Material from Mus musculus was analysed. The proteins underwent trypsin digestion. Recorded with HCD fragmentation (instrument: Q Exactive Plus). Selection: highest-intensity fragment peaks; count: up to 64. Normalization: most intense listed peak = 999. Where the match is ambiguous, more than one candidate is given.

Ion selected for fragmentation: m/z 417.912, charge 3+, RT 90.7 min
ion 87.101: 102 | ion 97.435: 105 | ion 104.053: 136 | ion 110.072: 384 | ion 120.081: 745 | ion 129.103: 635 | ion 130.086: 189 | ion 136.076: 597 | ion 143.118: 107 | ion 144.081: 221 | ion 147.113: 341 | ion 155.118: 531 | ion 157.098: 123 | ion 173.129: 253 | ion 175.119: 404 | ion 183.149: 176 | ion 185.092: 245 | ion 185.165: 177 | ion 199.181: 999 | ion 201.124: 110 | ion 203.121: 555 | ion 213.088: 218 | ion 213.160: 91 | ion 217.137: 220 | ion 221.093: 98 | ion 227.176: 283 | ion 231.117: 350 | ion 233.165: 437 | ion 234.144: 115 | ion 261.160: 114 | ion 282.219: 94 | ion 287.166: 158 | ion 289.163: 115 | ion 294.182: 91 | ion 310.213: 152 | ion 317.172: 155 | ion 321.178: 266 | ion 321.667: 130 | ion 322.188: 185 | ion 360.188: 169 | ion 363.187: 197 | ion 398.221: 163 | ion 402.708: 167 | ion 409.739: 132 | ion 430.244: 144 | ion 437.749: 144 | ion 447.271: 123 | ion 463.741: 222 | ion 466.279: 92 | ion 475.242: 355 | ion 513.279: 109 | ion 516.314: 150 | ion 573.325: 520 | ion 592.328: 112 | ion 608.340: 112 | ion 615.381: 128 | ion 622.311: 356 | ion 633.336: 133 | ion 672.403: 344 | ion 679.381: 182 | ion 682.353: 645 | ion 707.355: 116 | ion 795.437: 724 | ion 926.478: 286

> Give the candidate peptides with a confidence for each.
LIVMLSEYKR - very high, 99%

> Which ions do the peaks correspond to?
175.119 y1; 466.279 y3; 682.353 y5; 795.437 y6; 398.221 y6++; 926.478 y7; 463.741 y7++; 513.279 y8++; 227.176 b2; 199.181 a2; 104.053 Imm-M; 136.076 Imm-Y